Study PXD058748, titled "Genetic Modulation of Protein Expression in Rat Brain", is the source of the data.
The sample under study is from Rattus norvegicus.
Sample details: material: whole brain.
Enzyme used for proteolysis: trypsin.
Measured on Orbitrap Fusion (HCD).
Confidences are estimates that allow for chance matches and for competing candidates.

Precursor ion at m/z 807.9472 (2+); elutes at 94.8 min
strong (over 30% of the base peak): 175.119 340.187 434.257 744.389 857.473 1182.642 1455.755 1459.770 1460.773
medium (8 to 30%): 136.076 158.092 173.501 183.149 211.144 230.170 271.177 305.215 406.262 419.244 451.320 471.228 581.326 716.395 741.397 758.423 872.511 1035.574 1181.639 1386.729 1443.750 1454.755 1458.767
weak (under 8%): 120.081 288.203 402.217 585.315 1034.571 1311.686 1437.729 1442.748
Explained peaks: 175.119 [y1+]; 288.203 [y2+]; 419.244 [y3+]; 758.423 [y6+]; 1034.571 [y8+]; 1181.639 [y9+]; 434.257 [b1+]; 581.326 [b2+]; 744.389 [b3+]; 857.473 [b4+]; 158.092 [y1-NH3+]; 271.177 [y2-NH3+]; 402.217 [y3-NH3+]; 741.397 [y6-NH3+]; 406.262 [a1+]; 716.395 [a3+]; 183.149 [int. IP-CO]; 211.144 [int. IP]; 340.187 [int. PLE]; 471.228 [int. PLEM]; 120.081 [imm(F)]; 136.076 [imm(Y)]; 305.215 [cleaved tag]
Sequence: [TMTpro]-EFYIPLEMLR 0.99
Modified residues: a TMTpro tag on the N-terminus | Molecular formula: C70[13C]7H120N14[15N]2O19S | Theoretical neutral mass: 1613.8812 Da | Mass error: -0.8 ppm | Cleavages seen: 7 of 9 | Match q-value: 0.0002 | Organism: Rattus norvegicus | Observed mass: 1613.880 Da | Stretches of unproven order: P5-E7